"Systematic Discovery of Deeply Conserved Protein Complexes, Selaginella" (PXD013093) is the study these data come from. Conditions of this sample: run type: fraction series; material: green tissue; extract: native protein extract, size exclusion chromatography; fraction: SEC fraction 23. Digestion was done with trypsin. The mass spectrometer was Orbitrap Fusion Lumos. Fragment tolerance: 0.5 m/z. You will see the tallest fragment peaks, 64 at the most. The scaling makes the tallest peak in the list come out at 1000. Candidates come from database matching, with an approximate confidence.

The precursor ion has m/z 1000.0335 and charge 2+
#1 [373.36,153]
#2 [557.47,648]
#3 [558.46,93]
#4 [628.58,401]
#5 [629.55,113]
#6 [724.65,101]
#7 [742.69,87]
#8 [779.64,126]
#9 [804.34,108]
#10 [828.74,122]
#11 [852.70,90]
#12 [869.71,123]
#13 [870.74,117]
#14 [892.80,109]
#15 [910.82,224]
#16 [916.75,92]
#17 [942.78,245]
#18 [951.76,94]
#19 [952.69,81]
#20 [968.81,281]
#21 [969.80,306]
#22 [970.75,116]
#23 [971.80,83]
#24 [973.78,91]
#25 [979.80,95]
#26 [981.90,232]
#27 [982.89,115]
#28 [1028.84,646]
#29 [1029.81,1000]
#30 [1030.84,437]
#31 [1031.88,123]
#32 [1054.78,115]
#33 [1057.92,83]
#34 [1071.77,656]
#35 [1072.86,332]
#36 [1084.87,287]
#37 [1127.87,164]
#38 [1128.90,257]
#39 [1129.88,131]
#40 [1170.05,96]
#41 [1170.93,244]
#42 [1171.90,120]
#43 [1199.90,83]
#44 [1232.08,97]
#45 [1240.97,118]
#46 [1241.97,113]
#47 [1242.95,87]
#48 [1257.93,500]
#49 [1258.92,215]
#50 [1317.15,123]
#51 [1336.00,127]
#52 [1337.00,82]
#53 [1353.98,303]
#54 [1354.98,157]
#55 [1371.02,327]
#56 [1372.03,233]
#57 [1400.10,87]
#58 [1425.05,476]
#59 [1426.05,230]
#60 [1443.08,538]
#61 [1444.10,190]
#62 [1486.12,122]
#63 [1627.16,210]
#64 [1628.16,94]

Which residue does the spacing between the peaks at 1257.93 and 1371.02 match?
The two peaks differ by 113.09; this matches leucine or isoleucine (L/I), residue mass 113.08.

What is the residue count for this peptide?
19 residues.

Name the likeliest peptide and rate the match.
1. SVLESILSVENSLAPSPEK, confident, 99%

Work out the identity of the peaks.
373.36 y3
557.47 y5
558.46 y5 isotope
628.58 y6
724.65 b7-H2O or y7-NH3
742.69 b7
828.74 y8
910.82 b9-H2O
942.78 y9
1054.78 y10-NH3
1057.92 b10
1071.77 y10
1072.86 y10 isotope
1170.93 y11
1257.93 y12
1353.98 b13-H2O or y13-NH3
1371.02 y13
1425.05 b14-H2O
1443.08 b14
1444.10 b14 isotope
1627.16 b16
1628.16 b16 isotope

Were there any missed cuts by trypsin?
No missed cleavages.

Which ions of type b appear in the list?
b7, b10, b14 and b16.